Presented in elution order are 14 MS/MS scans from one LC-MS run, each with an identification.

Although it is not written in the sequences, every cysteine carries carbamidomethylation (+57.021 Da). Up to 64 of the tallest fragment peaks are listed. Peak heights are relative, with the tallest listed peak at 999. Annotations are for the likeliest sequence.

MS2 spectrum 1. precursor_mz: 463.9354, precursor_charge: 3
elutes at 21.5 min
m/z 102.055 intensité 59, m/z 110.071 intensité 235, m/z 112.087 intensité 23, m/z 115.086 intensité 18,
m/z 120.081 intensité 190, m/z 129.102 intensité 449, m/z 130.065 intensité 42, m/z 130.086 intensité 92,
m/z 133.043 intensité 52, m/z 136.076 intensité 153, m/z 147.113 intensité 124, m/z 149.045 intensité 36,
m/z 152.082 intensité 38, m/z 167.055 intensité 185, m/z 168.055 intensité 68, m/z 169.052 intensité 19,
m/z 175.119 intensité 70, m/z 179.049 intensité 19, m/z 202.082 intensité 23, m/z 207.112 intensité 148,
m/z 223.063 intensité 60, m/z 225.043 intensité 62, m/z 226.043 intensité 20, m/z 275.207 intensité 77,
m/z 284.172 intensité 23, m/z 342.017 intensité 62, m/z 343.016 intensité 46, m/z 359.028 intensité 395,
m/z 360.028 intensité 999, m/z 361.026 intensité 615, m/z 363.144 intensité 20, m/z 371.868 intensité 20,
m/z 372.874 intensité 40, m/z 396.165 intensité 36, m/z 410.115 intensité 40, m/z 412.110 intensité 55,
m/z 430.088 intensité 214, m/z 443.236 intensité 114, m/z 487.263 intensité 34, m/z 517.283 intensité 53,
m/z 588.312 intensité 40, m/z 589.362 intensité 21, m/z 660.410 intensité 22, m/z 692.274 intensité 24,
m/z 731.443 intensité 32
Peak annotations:
147.113,y1
275.207,y2
589.362,y5
660.410,y6
731.443,y7
517.283,b4
588.312,b5
129.102,y1-H2O
130.086,y1-NH3
Assignment: KIM(ox)QAAAASNLKK
Reliability: high, 90%
Other contenders: none
Molecular formula: C59H108N18O18S
Matched intensity: 18%

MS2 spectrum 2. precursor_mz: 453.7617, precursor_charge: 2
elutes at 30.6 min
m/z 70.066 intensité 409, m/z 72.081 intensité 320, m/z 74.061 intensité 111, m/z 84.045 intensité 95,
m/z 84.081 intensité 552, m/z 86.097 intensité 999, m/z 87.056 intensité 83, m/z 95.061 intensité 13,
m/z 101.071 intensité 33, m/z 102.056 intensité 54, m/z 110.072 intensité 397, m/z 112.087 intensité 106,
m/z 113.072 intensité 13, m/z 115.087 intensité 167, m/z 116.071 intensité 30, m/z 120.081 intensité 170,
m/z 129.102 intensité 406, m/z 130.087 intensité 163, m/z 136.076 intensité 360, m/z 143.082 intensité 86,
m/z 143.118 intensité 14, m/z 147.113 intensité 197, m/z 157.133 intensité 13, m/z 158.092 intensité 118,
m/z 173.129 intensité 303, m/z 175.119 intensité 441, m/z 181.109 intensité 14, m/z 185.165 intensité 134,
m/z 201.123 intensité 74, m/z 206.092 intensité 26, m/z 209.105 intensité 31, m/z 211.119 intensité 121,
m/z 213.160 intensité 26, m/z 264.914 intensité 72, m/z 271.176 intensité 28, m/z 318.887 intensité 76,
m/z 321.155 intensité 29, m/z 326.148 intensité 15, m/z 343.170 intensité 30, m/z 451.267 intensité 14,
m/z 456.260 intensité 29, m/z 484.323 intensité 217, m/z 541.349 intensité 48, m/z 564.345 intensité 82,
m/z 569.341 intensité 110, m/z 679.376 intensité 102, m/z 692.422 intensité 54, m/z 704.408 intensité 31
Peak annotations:
175.119,y1
451.267,y3
564.345,y4
679.376,y5
343.170,b3
456.260,b4
569.341,b5
158.092,y1-NH3
321.155,y2-NH3
211.119,b2-NH3
326.148,b3-NH3
541.349,a5
86.097,imm(L/I)
112.087,imm(R-NH3)
136.076,imm(Y)
Assignment: ARDLLYR
Reliability: very high, 98%
Other contenders: none
Molecular formula: C40H67N13O11
Matched intensity: 37%

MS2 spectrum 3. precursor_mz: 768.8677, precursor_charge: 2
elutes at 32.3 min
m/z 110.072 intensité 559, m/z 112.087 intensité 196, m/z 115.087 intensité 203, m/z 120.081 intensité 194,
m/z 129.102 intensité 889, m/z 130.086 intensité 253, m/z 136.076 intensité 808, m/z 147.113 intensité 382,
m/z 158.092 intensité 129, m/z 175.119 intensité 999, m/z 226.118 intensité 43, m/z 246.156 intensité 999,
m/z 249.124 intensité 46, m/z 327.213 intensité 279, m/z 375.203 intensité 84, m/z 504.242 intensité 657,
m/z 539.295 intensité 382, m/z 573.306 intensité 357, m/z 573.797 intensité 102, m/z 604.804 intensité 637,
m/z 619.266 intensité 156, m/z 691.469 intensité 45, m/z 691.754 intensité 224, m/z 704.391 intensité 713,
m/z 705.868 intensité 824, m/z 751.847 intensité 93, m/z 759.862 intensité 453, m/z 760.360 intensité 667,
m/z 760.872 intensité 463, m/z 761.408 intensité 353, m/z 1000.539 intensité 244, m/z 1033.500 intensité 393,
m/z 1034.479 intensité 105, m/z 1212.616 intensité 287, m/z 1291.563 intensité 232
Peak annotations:
175.119,y1
246.156,y2
375.203,y3
504.242,y4
619.266,y5
573.306,y9++
1033.500,b8
1291.563,b10
158.092,y1-NH3
249.124,a2
759.862,prec-H2O++
760.360,prec-NH3++
112.087,imm(R-NH3)
120.081,imm(F)
Assignment: EFDRELKDEEAR
Reliability: very high, 99%
Other contenders: none
Molecular formula: C64H101N19O25
Matched intensity: 41%

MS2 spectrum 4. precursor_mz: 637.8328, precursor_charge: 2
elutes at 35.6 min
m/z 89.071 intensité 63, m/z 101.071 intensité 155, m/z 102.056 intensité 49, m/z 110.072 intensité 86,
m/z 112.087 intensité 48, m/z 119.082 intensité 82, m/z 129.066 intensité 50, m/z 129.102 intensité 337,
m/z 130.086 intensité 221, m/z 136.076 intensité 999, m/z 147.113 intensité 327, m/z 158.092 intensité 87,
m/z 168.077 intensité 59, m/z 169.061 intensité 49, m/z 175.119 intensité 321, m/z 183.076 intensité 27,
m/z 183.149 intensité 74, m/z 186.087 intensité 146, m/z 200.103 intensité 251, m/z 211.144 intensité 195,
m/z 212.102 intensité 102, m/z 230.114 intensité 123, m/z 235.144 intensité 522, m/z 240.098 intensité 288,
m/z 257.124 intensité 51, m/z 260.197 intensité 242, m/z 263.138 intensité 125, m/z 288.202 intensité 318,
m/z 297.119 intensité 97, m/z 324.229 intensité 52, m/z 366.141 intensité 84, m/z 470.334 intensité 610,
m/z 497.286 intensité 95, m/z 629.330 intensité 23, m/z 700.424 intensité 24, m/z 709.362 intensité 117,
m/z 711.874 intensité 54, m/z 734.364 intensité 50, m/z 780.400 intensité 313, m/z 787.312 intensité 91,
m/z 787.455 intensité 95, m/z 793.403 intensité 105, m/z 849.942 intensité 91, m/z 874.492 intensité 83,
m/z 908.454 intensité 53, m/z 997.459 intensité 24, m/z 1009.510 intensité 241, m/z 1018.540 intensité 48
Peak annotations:
147.113,y1
260.197,y2
470.334,y4
700.424,y6
787.455,y7
874.492,y8
1018.540,y10
186.087,b2
257.124,b3
129.102,y1-H2O
130.086,y1-NH3
168.077,b2-H2O
169.061,b2-NH3
240.098,b3-NH3
297.119,b4-NH3
997.459,b11-H2O
101.071,a1
158.092,a2
324.229,PLL internal
102.056,imm(E)
Assignment: QGAGSSSTEPLLK
Reliability: very high, 99%
Other contenders: none
Molecular formula: C53H91N15O21
Matched intensity: 39%

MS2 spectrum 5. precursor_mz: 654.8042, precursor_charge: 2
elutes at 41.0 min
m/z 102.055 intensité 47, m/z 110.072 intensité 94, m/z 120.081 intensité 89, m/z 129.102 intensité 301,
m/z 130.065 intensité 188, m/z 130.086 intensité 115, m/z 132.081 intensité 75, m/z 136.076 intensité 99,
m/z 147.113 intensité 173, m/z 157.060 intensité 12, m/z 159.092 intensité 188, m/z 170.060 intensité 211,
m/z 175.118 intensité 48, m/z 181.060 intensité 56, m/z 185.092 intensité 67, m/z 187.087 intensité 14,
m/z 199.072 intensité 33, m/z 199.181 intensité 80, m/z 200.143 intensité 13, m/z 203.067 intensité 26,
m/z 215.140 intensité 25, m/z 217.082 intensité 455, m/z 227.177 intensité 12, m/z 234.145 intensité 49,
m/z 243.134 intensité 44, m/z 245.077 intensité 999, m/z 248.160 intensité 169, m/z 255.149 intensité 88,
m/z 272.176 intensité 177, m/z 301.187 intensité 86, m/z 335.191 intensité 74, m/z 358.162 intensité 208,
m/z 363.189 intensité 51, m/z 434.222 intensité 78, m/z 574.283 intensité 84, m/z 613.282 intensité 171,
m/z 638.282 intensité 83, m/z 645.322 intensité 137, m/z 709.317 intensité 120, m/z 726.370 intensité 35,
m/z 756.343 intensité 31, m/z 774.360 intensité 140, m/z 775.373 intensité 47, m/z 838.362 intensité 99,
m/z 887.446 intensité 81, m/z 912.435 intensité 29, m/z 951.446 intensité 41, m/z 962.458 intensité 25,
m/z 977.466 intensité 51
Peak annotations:
147.113,y1
248.160,y2
363.189,y3
434.222,y4
638.282,y6
709.317,y7
838.362,y8
951.446,y9
245.077,b2
358.162,b3
129.102,y1-H2O
130.086,y1-NH3
574.283,y6-CH4SO
645.322,y7-CH4SO
774.360,y8-CH4SO
887.446,y9-CH4SO
217.082,a2
199.181,LL-CO internal
215.140,EL-CO internal
227.177,LL internal
243.134,EL internal
102.055,imm(E)
Assignment: DELLEAGM(ox)ADTK
Reliability: very high, 99%
Other contenders: none
Molecular formula: C53H89N13O23S
Matched intensity: 63%

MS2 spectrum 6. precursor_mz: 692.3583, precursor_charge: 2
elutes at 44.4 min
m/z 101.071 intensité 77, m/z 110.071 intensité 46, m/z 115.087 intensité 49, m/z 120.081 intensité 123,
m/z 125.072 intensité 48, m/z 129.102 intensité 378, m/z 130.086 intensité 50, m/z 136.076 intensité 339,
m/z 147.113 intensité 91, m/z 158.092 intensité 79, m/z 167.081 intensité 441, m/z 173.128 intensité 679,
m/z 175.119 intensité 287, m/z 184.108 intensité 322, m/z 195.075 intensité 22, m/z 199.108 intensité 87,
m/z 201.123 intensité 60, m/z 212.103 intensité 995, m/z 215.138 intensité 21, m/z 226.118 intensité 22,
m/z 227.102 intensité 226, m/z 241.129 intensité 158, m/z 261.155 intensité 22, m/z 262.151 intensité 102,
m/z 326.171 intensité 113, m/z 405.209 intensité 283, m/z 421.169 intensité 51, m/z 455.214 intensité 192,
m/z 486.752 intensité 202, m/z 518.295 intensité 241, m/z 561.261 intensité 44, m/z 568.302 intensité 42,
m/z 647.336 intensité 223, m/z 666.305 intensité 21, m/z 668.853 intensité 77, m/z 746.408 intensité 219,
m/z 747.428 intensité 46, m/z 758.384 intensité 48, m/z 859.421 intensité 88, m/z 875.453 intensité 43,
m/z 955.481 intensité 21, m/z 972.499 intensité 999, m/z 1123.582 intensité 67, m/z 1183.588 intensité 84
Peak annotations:
147.113,y1
261.155,y2
405.209,y4
518.295,y5
647.336,y6
746.408,y7
875.453,y8
972.499,y9
486.752,y9++
1183.588,y11
201.123,b2
129.102,y1-H2O
130.086,y1-NH3
955.481,y9-NH3
173.128,a2
184.108,PN-CO internal
199.108,PE-CO internal
212.103,PN internal
227.102,PE internal
326.171,PEV internal
455.214,PEVE internal
666.305,PNPEVE internal
Assignment: TVPNPEVEIGSNK
Reliability: very high, 99%
Other contenders: none
Molecular formula: C59H98N16O22
Matched intensity: 71%

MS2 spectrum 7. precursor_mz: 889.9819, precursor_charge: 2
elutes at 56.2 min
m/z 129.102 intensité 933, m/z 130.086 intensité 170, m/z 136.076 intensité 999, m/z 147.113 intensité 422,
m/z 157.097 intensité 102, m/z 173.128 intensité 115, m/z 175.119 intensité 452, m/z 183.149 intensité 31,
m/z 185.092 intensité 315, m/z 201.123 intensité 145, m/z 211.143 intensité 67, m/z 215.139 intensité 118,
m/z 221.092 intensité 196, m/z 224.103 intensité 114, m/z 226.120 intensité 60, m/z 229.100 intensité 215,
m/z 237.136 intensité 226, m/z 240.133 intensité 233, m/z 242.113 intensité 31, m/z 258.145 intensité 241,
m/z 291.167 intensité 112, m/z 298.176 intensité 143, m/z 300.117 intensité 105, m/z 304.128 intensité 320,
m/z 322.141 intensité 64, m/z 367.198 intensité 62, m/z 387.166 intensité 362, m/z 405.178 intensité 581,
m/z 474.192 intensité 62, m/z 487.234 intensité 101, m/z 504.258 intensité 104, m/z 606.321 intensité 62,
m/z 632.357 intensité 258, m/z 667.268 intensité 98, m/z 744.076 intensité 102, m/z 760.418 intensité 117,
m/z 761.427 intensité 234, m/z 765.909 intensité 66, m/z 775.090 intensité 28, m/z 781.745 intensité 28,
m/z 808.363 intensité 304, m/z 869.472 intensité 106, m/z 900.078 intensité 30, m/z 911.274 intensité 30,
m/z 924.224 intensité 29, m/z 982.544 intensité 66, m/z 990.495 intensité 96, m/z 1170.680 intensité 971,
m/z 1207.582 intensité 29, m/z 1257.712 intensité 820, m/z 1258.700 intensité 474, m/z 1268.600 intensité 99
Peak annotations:
147.113,y1
504.258,y4
632.357,y5
760.418,y6
1170.680,y10
1257.712,y11
221.092,b2
322.141,b3
129.102,y1-H2O
130.086,y1-NH3
258.145,y2-H2O
487.234,y4-NH3
304.128,b3-H2O
405.178,b4-H2O
157.097,SP-CO internal
173.128,TV-CO internal
183.149,PL-CO internal
185.092,SP internal
201.123,TV internal
211.143,PL internal
298.176,SPL internal
136.076,imm(Y)
Assignment: YGTTVSPLSIQKDIEK
Reliability: very high, 99%
Other contenders: none
Molecular formula: C79H131N19O27
Matched intensity: 64%

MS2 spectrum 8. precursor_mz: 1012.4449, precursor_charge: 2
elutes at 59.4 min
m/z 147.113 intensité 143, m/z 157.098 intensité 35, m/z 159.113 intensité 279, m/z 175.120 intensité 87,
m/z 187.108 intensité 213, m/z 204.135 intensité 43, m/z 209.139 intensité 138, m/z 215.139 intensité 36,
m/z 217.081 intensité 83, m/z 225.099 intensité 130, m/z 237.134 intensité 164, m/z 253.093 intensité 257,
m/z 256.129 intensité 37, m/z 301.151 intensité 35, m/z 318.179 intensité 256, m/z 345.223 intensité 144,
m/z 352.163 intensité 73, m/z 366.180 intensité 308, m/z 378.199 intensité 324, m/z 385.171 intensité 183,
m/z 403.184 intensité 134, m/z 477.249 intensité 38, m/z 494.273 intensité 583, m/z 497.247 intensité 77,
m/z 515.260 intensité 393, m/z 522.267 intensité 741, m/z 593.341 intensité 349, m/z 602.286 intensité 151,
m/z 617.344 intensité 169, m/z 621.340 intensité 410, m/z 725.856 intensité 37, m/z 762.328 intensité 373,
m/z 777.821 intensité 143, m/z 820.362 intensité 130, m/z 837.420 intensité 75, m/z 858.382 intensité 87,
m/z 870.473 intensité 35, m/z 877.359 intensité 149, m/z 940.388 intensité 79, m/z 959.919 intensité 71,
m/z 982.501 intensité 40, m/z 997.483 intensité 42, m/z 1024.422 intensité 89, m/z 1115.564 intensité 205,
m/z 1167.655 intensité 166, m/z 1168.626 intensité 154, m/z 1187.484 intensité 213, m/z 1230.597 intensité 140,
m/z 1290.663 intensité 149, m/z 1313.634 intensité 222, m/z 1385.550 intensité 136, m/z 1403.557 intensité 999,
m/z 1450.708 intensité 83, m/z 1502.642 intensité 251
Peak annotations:
147.113,y1
378.199,y4
515.260,y5
602.286,y6
762.328,y7
877.359,y8
1024.422,y9
1187.484,y10
1403.557,y12
1502.642,y13
157.098,b2
522.267,b5
621.340,b6
837.420,b8
497.247,y5-H2O
1385.550,y12-H2O
494.273,a5
593.341,a6
159.113,VS-CO internal
187.108,VS internal
209.139,HV-CO internal
217.081,SE internal
225.099,SH internal
237.134,HV internal
253.093,DH internal
352.163,DHV internal
366.180,LDH internal
Assignment: GVLDHVSEYFDCSHGSSK
Reliability: very high, 99%
Other contenders: none
Molecular formula: C86H126N24O31S
Matched intensity: 71%

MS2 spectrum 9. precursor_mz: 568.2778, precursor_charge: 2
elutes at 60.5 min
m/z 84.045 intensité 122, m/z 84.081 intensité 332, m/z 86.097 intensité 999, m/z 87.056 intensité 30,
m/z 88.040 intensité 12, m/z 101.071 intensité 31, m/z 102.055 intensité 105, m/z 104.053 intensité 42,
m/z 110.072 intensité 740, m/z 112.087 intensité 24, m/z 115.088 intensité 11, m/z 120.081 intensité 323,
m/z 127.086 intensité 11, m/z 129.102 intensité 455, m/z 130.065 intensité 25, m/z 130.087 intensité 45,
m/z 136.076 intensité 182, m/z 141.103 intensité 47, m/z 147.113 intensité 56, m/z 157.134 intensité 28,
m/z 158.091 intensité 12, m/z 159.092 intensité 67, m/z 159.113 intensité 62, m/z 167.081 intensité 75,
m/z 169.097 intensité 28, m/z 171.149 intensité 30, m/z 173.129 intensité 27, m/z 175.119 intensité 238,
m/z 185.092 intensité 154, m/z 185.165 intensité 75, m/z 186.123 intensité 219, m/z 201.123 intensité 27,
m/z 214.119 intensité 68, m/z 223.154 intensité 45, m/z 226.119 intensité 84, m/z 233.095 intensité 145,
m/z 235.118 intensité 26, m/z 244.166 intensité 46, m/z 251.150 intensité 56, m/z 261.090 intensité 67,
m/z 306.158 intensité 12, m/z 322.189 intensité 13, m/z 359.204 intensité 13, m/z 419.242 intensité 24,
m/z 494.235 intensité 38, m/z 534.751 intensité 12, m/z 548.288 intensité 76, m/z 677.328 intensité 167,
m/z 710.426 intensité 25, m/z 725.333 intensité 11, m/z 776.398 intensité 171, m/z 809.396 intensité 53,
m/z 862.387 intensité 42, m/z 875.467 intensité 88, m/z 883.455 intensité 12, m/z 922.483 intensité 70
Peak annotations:
175.119,y1
306.158,y2
419.242,y3
548.288,y4
677.328,y5
776.398,y6
875.467,y7
261.090,b2
158.091,y1-NH3
102.055,a1
233.095,a2
84.045,imm(E-H2O)
86.097,imm(L/I)
104.053,imm(M)
112.087,imm(R-NH3)
Assignment: EMVVEEIMR
Reliability: very high, 99%
Other contenders: none
Molecular formula: C47H82N12O16S2
Matched intensity: 38%

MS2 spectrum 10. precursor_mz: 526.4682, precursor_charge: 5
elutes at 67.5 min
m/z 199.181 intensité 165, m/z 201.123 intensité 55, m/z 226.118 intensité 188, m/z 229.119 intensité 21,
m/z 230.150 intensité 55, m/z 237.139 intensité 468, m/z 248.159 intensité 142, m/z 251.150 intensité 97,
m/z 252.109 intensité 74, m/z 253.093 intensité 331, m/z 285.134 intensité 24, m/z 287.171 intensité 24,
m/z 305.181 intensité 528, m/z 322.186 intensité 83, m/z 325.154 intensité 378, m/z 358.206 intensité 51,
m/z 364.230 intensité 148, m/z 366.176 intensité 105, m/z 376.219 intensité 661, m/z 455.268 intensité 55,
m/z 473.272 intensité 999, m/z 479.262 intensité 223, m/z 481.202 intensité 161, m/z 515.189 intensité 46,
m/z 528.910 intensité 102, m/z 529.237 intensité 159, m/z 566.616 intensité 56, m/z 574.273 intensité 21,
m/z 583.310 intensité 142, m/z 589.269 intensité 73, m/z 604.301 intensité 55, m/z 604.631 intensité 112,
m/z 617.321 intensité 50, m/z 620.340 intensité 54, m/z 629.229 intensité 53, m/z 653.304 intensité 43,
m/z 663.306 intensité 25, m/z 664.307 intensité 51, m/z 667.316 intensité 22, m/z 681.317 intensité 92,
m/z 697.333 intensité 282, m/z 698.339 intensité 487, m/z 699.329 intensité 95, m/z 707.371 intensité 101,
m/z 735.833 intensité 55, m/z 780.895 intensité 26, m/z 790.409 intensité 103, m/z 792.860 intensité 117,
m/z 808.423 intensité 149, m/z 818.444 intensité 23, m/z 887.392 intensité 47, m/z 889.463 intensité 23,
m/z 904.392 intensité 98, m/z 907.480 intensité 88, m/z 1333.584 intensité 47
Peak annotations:
248.159,y2
305.181,y3
376.219,y4
473.272,y5
237.139,y5++
620.340,y6
818.444,y8
364.230,b3
479.262,b4
707.371,b6
808.423,b7
907.480,b8
604.301,b15+++
230.150,y2-H2O
287.171,y3-H2O
358.206,y4-H2O
455.268,y5-H2O
790.409,b7-H2O
889.463,b8-H2O
583.310,b10-NH3++
698.339,b12-NH3++
199.181,a2
201.123,TV internal
226.118,PAG internal
229.119,DL internal
251.150,LH internal
252.109,HN internal
253.093,HD internal
285.134,FH internal
366.176,LHD internal
481.202,HDLD internal
515.189,DDFH internal
604.631,b15+++ isotope
Assignment: ILHDLDTVFKDDFHNPTFPAGTK
Reliability: very high, 99%
Other contenders: none
Molecular formula: C121H178N30O36
Matched intensity: 75%

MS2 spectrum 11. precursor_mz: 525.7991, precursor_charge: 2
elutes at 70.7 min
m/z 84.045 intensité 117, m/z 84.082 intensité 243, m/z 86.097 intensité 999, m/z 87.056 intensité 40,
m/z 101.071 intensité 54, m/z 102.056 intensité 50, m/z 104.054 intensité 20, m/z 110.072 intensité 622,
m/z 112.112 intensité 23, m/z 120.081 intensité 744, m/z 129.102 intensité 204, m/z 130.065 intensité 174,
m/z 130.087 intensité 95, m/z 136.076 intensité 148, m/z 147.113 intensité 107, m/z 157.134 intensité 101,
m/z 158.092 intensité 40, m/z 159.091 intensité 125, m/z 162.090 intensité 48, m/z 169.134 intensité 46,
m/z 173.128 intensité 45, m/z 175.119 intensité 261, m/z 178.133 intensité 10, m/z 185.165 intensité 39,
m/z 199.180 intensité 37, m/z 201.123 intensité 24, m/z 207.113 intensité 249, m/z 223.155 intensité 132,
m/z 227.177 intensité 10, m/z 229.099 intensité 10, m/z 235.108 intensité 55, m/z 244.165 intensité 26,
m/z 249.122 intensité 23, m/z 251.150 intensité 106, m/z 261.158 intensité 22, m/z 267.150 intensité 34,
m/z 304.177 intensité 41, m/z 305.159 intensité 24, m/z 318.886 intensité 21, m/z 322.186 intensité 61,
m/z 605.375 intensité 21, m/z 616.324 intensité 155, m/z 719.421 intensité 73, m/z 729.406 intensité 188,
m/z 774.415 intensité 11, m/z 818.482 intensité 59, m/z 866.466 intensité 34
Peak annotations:
175.119,y1
616.324,y4
866.466,y6
322.186,b3
729.406,b6
158.092,y1-NH3
305.159,y2-NH3
304.177,b3-H2O
157.134,a2
223.155,IH-CO internal
251.150,IH internal
261.158,LF internal
86.097,imm(L/I)
110.072,imm(H)
120.081,imm(F)
Assignment: AIHLFFFR
Reliability: very high, 99%
Other contenders: none
Molecular formula: C54H75N13O9
Matched intensity: 61%

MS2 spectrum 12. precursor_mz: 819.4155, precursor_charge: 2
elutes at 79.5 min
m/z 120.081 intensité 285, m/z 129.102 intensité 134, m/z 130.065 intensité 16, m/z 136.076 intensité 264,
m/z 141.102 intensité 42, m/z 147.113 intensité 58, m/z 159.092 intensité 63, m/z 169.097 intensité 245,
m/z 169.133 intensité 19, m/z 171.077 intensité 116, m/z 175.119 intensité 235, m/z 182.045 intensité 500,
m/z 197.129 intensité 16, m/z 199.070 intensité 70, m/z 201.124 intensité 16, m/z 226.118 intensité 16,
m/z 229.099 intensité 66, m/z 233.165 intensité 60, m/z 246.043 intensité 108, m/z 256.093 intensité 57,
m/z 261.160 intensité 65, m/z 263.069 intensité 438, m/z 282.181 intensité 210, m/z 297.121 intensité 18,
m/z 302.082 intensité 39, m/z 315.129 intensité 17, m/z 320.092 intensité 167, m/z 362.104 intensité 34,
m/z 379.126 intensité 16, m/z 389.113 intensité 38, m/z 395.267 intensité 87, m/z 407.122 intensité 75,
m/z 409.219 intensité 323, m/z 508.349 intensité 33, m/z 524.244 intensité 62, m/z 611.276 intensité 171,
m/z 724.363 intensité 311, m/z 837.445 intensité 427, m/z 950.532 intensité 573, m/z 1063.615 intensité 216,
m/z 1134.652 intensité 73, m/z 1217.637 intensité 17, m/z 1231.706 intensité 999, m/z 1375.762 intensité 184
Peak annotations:
175.119,y1
409.219,y3
524.244,y4
611.276,y5
724.363,y6
837.445,y7
950.532,y8
1063.615,y9
1134.652,y10
1231.706,y11
1375.762,y13
263.069,b2
320.092,b3
407.122,b4
199.070,b2-CH4SO
256.093,b3-CH4SO
302.082,b3-H2O
389.113,b4-H2O
379.126,a4
141.102,PA-CO internal
169.097,PA internal
201.124,LS internal
282.181,PAI internal
395.267,PAII internal
508.349,PAIIL internal
136.076,imm(Y)
Assignment: DM(ox)GSPAIILLSDAYR
Reliability: very high, 99%
Other contenders: none
Molecular formula: C71H116N18O24S
Matched intensity: 77%

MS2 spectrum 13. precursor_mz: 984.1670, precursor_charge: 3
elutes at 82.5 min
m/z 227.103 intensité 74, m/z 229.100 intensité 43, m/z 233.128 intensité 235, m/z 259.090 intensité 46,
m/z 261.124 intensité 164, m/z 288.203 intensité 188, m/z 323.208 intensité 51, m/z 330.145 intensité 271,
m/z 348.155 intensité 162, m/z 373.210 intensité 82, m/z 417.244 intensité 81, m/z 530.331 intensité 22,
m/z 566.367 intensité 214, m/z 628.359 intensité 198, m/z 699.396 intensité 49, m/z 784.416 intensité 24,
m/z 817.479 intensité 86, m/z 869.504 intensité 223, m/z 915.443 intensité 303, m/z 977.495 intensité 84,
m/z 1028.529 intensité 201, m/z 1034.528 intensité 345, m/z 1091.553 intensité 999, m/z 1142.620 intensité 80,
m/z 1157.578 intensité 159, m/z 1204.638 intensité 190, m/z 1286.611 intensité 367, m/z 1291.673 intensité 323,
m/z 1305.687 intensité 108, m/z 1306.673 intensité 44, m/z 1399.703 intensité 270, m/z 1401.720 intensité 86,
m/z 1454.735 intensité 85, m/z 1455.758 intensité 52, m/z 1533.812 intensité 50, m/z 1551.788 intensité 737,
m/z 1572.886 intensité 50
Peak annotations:
288.203,y2
417.244,y3
530.331,y4
817.479,y7
1034.528,y9
1091.553,y10
1204.638,y11
1291.673,y12
1454.735,y13
1551.788,y14
915.443,b8
1028.529,b9
1157.578,b10
1286.611,b11
1399.703,b12
233.128,PY-CO internal
261.124,PY internal
330.145,PYS-H2O internal
348.155,PYS internal
Assignment: KLDVETNDIEEIPYSIGGCSSLIELR
Reliability: very high, 99%
Other contenders: none
Molecular formula: C127H208N32O46S
Matched intensity: 77%

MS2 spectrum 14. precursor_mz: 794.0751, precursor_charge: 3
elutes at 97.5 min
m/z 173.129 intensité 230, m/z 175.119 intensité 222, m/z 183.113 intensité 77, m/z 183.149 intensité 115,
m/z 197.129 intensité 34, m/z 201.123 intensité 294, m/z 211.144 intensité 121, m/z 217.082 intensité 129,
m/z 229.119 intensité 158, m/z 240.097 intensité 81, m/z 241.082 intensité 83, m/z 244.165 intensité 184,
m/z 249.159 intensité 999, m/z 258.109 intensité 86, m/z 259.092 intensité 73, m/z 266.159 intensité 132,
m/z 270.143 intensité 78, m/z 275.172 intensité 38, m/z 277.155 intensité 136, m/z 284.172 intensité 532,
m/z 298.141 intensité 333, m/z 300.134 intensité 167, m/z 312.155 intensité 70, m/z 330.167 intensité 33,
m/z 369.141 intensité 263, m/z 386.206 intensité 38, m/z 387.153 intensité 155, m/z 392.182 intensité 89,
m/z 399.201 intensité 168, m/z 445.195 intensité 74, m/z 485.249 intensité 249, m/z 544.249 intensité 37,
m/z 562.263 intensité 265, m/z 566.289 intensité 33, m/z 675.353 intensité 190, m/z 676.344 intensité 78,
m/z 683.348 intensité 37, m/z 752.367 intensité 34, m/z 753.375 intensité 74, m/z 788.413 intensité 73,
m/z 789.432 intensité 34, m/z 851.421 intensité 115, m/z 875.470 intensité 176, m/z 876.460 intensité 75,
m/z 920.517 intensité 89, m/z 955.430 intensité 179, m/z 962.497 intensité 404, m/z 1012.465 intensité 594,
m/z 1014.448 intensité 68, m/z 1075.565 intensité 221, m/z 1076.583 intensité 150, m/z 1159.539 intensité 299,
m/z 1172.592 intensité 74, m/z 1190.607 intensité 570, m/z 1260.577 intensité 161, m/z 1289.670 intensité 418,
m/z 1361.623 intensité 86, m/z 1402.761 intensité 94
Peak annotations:
284.172,y2
399.201,y3
562.263,y4
675.353,y5
875.470,y7
962.497,y8
1075.565,y9
1289.670,y11
1402.761,y12
277.155,b2
392.182,b3
1190.607,b10
266.159,y2-H2O
544.249,y4-H2O
386.206,y6-NH3++
1172.592,b10-H2O
249.159,a2
173.129,TV-CO internal
183.113,TV-H2O internal
201.123,TV internal
217.082,DT internal
229.119,LD internal
240.097,EQ-H2O internal
241.082,EE-H2O internal
258.109,EQ internal
259.092,EE internal
312.155,LDT-H2O internal
330.167,LDT internal
369.141,EEQ-H2O internal
387.153,EEQ internal
445.195,DTVE internal
Assignment: YLDTVEEQLVDLSSLLYDHK
Reliability: high, 90%
Other contenders: none
Molecular formula: C107H166N24O37
Matched intensity: 63%

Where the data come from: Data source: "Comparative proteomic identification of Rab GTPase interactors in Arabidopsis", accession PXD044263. The biological material was derived from Arabidopsis thaliana. The sample: strain: Col-0; material: roots; treatment: naphthyl acetic acid; dose: 5 µM; time: 3 days after treatment (17 days growth); medium: 0.3x Murashige and Skoog, 1% sucrose, liquid; extract: anti-GFP co-immunoprecipitation of crosslinked microsomes. Digestion protease: trypsin. The mass spectrometer was Q Exactive.